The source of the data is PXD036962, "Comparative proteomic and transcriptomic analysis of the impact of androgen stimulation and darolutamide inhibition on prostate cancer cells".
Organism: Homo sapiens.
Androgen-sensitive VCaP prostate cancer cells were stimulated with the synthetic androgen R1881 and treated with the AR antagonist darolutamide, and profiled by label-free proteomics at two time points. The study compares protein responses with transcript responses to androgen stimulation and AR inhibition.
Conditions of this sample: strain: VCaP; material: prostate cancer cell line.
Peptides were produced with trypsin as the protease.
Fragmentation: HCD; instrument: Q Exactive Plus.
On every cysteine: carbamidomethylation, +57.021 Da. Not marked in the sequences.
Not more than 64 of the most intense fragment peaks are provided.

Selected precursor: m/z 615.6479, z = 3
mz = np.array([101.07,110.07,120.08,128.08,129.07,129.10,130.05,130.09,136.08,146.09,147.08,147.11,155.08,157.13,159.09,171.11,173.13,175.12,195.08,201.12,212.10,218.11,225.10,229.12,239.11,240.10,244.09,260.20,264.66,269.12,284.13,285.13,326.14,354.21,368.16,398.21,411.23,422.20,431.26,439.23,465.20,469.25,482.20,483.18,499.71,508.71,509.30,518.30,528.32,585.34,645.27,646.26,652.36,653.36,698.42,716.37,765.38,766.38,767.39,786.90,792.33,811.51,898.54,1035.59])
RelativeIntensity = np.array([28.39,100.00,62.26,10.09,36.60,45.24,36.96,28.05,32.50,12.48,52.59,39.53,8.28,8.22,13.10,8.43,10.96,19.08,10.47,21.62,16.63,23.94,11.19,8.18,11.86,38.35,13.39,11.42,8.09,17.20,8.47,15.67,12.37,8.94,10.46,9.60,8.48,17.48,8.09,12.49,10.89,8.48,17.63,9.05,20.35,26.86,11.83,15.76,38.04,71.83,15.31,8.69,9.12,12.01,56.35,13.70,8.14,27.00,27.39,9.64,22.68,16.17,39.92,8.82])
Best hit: QQQDYFHSILGPGNIK 99%
Modified residues: none; Formula: C83H125N23O25; Calculated monoisotopic mass: 1843.9217 Da; Precursor mass error: +0.1 ppm; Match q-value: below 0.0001; Protein match: Ubiquitin carboxyl-terminal hydrolase 8 (USP8, P40818); Position in protein: 81-96; Organism: Homo sapiens; Precursor neutral mass: 1843.922 Da; Residues whose order the peaks leave open: Q1-F6, G13-N14
Assignments: a1 at 101.07; imm. H at 110.07; imm. F at 120.08; y1-H2O at 129.10; y1-NH3 at 130.09; imm. Y at 136.08; y1 at 147.11; int(GP) at 155.08; int(LG) at 171.11; int(SI-CO) at 173.13; int(SI) at 201.12; int(GPG) at 212.10; int(HS) at 225.10; b2-H2O at 239.11; b2-NH3 at 240.10; int(QD) at 244.09; y2 at 260.20; y5^2 at 264.66; int(PGN) at 269.12; int(FH) at 285.13; int(GPGN) at 326.14; b3-NH3 at 368.16; y4 at 431.26; b7-H2O^2 at 465.20; b4-H2O at 482.20; b4-NH3 at 483.18; b8-H2O^2 at 508.71; y10-H2O^2 at 509.30; y10^2 at 518.30; y5 at 528.32; y6 at 585.34; b5-H2O at 645.27; y7 at 698.42; b6-H2O at 792.33; y8 at 811.51; y9 at 898.54; y10 at 1035.59